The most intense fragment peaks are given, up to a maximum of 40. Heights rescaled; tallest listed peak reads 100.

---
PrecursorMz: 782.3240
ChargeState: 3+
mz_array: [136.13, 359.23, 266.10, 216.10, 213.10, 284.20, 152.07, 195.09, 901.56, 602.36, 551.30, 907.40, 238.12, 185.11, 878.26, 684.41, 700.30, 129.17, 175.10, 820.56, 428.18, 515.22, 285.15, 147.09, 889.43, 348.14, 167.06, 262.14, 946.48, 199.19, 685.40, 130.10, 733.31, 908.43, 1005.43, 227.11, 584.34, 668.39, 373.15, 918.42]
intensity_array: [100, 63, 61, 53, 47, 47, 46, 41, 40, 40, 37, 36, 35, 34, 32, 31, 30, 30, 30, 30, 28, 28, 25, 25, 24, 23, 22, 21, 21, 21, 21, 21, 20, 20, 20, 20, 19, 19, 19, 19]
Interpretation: no peptide assigned

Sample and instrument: The sample is from Mus musculus. The mass spectrometer used for acquisition was Orbitrap Fusion Lumos. Fragment m/z values are accurate only to about 0.5.